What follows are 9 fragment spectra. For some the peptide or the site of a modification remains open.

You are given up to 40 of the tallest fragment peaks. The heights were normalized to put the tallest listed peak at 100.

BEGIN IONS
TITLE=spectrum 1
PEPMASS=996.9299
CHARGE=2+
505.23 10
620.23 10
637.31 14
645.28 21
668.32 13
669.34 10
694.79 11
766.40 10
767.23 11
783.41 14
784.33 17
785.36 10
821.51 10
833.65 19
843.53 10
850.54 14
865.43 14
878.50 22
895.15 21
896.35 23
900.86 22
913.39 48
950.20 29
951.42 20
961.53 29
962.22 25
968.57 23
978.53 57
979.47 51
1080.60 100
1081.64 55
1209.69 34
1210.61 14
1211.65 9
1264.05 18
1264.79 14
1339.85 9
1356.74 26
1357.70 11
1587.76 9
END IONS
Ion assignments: [(505.23, "y4"), (620.23, "b5-NH3"), (637.31, "b5"), (668.32, "y5"), (766.40, "y6-NH3 or b6-H2O"), (783.41, "y6"), (784.33, "b6"), (785.36, "b6 isotope"), (878.50, "y7-H2O"), (896.35, "b7-NH3 or y7"), (913.39, "b7"), (1080.60, "y9"), (1081.64, "y9 isotope"), (1209.69, "y10"), (1356.74, "y11"), (1357.70, "y11 isotope"), (1587.76, "y13")]
Candidate peptides:
- (+57.02)-STC(+57.02)AC(+57.02)FEPSLDYC(+57.02)VVK, 70%
Neutral mass: 1991.845 Da

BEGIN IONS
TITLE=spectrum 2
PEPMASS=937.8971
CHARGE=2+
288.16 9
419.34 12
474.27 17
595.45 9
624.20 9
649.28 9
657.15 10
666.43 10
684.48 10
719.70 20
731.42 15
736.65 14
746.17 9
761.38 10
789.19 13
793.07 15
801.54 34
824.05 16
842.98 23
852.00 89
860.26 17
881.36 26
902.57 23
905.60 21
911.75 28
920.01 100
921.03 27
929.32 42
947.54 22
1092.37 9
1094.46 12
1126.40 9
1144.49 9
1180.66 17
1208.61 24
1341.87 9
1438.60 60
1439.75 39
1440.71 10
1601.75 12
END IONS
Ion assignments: [(288.16, "y2"), (419.34, "b4-H2O"), (474.27, "y3"), (649.28, "b6-H2O"), (719.70, "y11++"), (731.42, "y5"), (801.54, "y12++"), (842.98, "y13-H2O++"), (852.00, "y13++"), (860.26, "y6"), (929.32, "p-H2O++"), (947.54, "y7"), (1094.46, "y8"), (1126.40, "b10-H2O"), (1144.49, "b10"), (1208.61, "y9"), (1438.60, "y11"), (1439.75, "y11 isotope"), (1601.75, "y12")]
Candidate peptides:
- TATYN(+0.98)DNM(+15.99)SEEQWLR, 75%
- TATYNDN(+0.98)M(+15.99)SEEQWLR, 20%
The site of the modification is ambiguous.
Species: Saccharomyces cerevisiae
Neutral mass: 1873.780 Da

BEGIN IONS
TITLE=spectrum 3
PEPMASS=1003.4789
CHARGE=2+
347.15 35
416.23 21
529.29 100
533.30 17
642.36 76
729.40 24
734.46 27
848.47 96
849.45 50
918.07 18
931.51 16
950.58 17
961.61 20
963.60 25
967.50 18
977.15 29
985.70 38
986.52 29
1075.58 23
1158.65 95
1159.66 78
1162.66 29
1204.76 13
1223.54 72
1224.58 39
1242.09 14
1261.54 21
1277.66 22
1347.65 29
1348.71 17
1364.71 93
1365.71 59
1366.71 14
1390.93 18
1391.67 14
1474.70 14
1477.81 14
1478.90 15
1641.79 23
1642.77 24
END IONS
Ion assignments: [(347.15, "y3"), (416.23, "b3"), (529.29, "b4"), (533.30, "y5"), (642.36, "b5"), (729.40, "b6"), (734.46, "y7"), (848.47, "y8"), (849.45, "y8 isotope"), (931.51, "b8"), (961.61, "y9"), (1075.58, "y10"), (1158.65, "b10"), (1159.66, "b10 isotope"), (1162.66, "y11"), (1277.66, "y12"), (1347.65, "y13-NH3"), (1348.71, "y13-NH3 isotope"), (1364.71, "y13"), (1365.71, "y13 isotope"), (1477.81, "y14"), (1478.90, "y14 isotope"), (1641.79, "b15-H2O")]
Candidate peptides:
- (+27.99)-C(+57.02)LNLISDSNINNSSVAEK, 90%
Calculated mass: 2004.9422 Da
Mass error: +0.5 ppm
Bonds covered: 11 of 17
Species: Saccharomyces cerevisiae
Neutral mass: 2004.943 Da
Order not shown by the fragments: C1-N3, N12-S13, S14-V15, A16-K18

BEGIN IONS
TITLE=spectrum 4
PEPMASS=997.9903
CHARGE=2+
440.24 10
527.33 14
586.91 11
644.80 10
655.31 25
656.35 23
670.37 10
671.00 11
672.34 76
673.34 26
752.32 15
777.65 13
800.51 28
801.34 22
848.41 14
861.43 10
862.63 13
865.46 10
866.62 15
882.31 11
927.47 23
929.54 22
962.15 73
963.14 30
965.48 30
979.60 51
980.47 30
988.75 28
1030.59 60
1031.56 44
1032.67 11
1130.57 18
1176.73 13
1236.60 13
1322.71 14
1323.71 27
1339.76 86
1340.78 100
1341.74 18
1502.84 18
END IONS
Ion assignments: [(655.31, "y6-NH3"), (656.35, "b5"), (670.37, "y12++"), (672.34, "y6"), (673.34, "y6 isotope"), (800.51, "y7"), (848.41, "b7-H2O"), (866.62, "b7"), (929.54, "y8"), (965.48, "b8"), (1030.59, "y9"), (1031.56, "y9 isotope"), (1322.71, "y12-NH3"), (1323.71, "b11"), (1339.76, "y12"), (1502.84, "y13")]
Candidate peptides:
- FESQ(+0.98)YPIVTEQPSAEIR, 80%
Neutral mass: 1993.966 Da

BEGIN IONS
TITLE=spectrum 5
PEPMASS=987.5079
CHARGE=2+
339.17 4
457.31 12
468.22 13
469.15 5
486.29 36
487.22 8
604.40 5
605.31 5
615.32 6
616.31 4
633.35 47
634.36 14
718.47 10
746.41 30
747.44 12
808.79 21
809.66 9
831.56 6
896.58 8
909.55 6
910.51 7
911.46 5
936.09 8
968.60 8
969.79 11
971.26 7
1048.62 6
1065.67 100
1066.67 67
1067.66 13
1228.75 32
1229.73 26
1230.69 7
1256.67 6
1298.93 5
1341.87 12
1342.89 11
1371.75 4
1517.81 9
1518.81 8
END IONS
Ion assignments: [(339.17, "b3-H2O"), (457.31, "y4"), (468.22, "b4-H2O"), (486.29, "b4"), (487.22, "b4 isotope"), (604.40, "y5"), (615.32, "b5-H2O"), (633.35, "b5"), (634.36, "b5 isotope"), (718.47, "y6"), (746.41, "b6"), (747.44, "b6 isotope"), (831.56, "y7"), (909.55, "b7"), (968.60, "y8"), (1048.62, "y9-NH3"), (1065.67, "y9"), (1066.67, "y9 isotope"), (1228.75, "y10"), (1229.73, "y10 isotope"), (1256.67, "b10"), (1341.87, "y11"), (1342.89, "y11 isotope"), (1517.81, "b12"), (1518.81, "b12 isotope")]
Candidate peptides:
- (+27.99)-LSQEFLYPHLNFPNVK, 80%
- LS(+27.99)QEFLYPHLNFPNVK, 5%
The site of the modification is ambiguous.
Species: Saccharomyces cerevisiae
Neutral mass: 1973.001 Da

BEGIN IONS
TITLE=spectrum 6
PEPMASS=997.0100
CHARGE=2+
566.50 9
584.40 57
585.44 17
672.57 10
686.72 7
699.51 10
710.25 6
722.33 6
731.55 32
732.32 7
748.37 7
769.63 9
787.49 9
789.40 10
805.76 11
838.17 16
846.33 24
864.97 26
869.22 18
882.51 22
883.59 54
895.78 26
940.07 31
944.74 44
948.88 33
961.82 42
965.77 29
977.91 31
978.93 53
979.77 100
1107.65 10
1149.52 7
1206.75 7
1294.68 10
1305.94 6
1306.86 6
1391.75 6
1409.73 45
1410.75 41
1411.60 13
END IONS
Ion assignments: [(566.50, "y6-H2O"), (584.40, "y6"), (585.44, "y6 isotope"), (699.51, "y7"), (731.55, "y14++"), (787.49, "b7"), (789.40, "b14++ or y15++"), (895.78, "b16++"), (1107.65, "y10"), (1206.75, "y11"), (1294.68, "b11"), (1305.94, "y12"), (1391.75, "b12-H2O"), (1409.73, "b12"), (1410.75, "b12 isotope")]
Candidate peptides:
- (+27.99)-YQPDGVVVHRDDPALVGK, 80%
Neutral mass: 1992.005 Da

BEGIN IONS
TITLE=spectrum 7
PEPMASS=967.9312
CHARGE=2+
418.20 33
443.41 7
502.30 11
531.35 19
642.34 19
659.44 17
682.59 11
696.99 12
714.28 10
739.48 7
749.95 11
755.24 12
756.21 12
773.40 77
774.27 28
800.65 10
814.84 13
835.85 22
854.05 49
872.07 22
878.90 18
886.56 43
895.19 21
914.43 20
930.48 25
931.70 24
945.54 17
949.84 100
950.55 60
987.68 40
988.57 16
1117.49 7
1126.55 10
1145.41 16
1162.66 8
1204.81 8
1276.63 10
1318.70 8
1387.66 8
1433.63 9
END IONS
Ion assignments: [(418.20, "y3"), (502.30, "b4"), (531.35, "y4"), (642.34, "y5-NH3"), (659.44, "y5"), (714.28, "b6-H2O"), (773.40, "y6"), (774.27, "y6 isotope"), (886.56, "y7"), (930.48, "b8-H2O"), (987.68, "y8"), (988.57, "y8 isotope"), (1162.66, "b10"), (1276.63, "b11"), (1318.70, "y11"), (1387.66, "b12-NH3"), (1433.63, "y12")]
Candidate peptides:
- E(+57.02)TVDDDSETLNQLQDR, 30%
- ETVD(+57.02)DDSETLNQLQDR, 25%
- (+57.02)-ETVDDDSETLNQLQDR, 20%
The site of the modification is ambiguous.
Neutral mass: 1933.848 Da

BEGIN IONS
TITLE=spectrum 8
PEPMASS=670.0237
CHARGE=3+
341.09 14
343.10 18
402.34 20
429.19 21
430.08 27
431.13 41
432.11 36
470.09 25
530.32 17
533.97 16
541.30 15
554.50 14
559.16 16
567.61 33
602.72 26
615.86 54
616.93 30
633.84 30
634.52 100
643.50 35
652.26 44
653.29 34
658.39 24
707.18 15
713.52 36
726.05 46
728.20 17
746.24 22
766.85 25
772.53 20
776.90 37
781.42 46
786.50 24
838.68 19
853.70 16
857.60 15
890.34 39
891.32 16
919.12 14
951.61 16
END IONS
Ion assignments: [(402.34, "y3"), (530.32, "y4"), (554.50, "b5"), (567.61, "b11-H2O++"), (658.39, "y5"), (728.20, "y13++"), (786.50, "y6"), (853.70, "b16++"), (857.60, "y7"), (890.34, "y16++"), (951.61, "b9")]
Candidate peptides:
- NN(+0.98)PQVVNAITVAQQQVQR, 35%
- N(+0.98)NPQVVNAITVAQQQVQR, 20%
- NNPQ(+0.98)VVNAITVAQQQVQR, 20%
- NNPQVVN(+0.98)AITVAQQQVQR, 15%
The site of the modification is ambiguous.
Species: Saccharomyces cerevisiae
Neutral mass: 2007.049 Da

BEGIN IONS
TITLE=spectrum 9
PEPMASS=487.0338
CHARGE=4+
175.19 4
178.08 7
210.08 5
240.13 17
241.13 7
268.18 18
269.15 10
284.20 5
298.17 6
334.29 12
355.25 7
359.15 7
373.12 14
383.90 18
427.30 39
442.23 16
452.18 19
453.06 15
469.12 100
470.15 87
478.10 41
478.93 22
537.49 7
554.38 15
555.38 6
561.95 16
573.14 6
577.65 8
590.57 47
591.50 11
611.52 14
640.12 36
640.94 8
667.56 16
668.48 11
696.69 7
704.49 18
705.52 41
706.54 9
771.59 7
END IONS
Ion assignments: [(240.13, "b2-NH3"), (334.29, "b6++"), (383.90, "b7++"), (427.30, "y11+++"), (554.38, "b5"), (555.38, "b5 isotope"), (561.95, "y9++"), (590.57, "y10++"), (640.12, "y11++"), (667.56, "b6"), (696.69, "y12++")]
Candidate peptides:
- KQPSILVGGTLKD(+57.02)YQIK, 30%
Neutral mass: 1944.106 Da

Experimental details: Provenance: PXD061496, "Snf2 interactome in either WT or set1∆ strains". Sample from Saccharomyces cerevisiae. Digest: trypsin. Spectrometer: Orbitrap Fusion. Fragment masses are of low resolution, good to about 0.5 m/z.